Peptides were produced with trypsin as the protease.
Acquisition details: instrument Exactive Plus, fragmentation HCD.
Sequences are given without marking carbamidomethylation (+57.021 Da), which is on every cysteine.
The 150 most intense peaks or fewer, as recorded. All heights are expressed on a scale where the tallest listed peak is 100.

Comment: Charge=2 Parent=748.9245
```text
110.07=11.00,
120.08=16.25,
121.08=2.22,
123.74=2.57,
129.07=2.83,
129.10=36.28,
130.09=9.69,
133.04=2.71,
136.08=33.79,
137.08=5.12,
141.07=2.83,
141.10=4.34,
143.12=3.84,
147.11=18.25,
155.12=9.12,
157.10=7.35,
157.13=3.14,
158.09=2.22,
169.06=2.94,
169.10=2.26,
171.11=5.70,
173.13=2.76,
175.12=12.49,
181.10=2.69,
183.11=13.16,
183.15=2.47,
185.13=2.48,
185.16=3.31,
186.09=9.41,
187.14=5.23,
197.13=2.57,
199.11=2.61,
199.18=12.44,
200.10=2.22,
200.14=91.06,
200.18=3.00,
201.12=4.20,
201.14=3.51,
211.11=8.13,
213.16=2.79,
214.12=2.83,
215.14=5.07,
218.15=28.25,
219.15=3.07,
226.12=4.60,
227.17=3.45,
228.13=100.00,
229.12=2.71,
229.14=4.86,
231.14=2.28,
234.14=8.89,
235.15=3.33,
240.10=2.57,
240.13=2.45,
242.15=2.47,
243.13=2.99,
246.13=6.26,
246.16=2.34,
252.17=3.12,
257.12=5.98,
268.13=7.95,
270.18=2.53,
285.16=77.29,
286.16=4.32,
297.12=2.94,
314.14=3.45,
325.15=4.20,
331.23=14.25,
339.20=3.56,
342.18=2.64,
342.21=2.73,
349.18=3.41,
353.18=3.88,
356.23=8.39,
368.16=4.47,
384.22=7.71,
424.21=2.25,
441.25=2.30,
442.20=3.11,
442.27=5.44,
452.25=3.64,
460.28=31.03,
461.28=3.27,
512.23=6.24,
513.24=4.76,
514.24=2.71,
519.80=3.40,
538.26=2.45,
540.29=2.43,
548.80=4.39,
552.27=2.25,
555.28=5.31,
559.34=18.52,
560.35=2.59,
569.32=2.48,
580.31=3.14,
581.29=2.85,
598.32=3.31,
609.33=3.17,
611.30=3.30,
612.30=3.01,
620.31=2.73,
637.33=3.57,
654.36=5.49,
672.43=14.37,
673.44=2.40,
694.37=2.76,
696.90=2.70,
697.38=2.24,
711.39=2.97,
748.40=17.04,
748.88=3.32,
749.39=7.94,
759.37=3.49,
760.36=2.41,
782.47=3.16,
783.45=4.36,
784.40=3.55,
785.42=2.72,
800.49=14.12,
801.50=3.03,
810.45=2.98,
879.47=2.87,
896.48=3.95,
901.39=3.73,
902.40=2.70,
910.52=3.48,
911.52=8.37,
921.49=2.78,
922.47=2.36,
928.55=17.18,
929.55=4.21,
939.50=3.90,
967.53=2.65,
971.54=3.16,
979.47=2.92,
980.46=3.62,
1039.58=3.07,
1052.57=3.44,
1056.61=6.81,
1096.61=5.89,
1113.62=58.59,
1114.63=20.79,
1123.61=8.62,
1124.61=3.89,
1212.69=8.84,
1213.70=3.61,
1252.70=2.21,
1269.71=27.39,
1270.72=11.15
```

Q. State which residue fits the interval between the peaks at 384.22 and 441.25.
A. The match is glycine (G): gap 57.03, residue mass 57.02.

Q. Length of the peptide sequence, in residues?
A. 14 amino acid residues.

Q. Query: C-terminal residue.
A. Residue: lysine (K).

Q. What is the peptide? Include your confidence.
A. NLGVGQQQLVEIAK
Estimated confidence: 99%

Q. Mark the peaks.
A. {"129.10": "y1-H2O", "130.09": "y1-NH3", "143.12": "int(LG-CO)", "147.11": "y1", "157.10": "int(GV)", "157.13": "int(IA-CO)", "158.09": "int(GQ-CO)", "171.11": "int(LG)", "185.13": "int(IA)", "185.16": "int(LV-CO)", "186.09": "int(GQ)", "200.14": "a2", "201.12": "y2-NH3", "201.14": "a2 13C", "211.11": "b2-NH3", "213.16": "int(LV)", "214.12": "int(GVG)", "215.14": "int(EI-CO)", "218.15": "y2", "228.13": "b2", "229.12": "int(VE)", "229.14": "b2 13C", "242.15": "int(QL)", "243.13": "int(EI)", "257.12": "int(QQ)", "268.13": "b3-NH3", "270.18": "int(LGV)", "285.16": "b3", "286.16": "b3 13C", "314.14": "int(GQQ)", "331.23": "y3", "342.18": "int(GVGQ)", "356.23": "a4", "384.22": "b4", "424.21": "b5-NH3", "441.25": "b5", "442.20": "int(GQQQ)", "442.27": "y4-H2O", "460.28": "y4", "519.80": "y9-H2O(2+)", "548.80": "y10-NH3(2+)", "552.27": "b6-NH3", "559.34": "y5", "560.35": "y5 13C", "672.43": "y6", "673.44": "y6 13C", "782.47": "y7-H2O", "800.49": "y7", "911.52": "y8-NH3", "928.55": "y8", "929.55": "y8 13C", "1039.58": "y9-NH3", "1056.61": "y9", "1096.61": "y10-NH3", "1113.62": "y10", "1114.63": "y10 13C", "1212.69": "y11", "1213.70": "y11 13C", "1252.70": "y12-NH3", "1269.71": "y12", "1270.72": "y12 13C"}